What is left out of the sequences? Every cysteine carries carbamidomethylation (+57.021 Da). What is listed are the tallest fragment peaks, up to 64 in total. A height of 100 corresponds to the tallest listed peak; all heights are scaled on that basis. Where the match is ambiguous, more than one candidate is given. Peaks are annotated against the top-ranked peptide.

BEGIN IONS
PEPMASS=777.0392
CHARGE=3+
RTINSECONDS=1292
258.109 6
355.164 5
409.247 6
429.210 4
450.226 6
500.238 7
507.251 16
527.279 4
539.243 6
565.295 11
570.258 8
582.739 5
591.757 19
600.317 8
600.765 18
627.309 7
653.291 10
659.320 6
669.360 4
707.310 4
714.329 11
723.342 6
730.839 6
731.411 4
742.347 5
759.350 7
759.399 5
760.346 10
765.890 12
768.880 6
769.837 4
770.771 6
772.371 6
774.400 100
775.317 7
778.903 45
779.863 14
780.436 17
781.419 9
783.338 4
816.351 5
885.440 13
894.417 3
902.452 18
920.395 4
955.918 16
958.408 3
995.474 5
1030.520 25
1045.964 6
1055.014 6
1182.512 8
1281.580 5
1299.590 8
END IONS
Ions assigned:
- b3-H2O, 258.109
- internal NSVQ, 429.210
- y9-NH3 2+, 507.251
- y10 2+, 565.295
- b12-H2O 2+, 591.757
- b12 2+, 600.765
- b14 2+, 714.329
- b7-H2O, 723.342
- b15-NH3 2+, 769.837
- y7, 774.400
- y8-NH3, 885.440
- b9-H2O, 894.417
- y8, 902.452
- y9, 1030.520
- b12-H2O, 1182.512
- b13-H2O, 1281.580
- b13, 1299.590
Likeliest peptide: TSSLQSHGNSNSVQQPNLSSEK
Confidence: strong
Elemental formula: C93H153N31O39
Precursor error: +0.7 ppm
Share of listed intensity explained: 48%
Bonds covered: 4 of 21
Observed mass: 2328.096 Da

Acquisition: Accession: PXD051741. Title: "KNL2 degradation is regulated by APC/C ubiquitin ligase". The biological material was derived from Arabidopsis thaliana. The peptides come from proteins digested with trypsin. The measurements were made on maXis.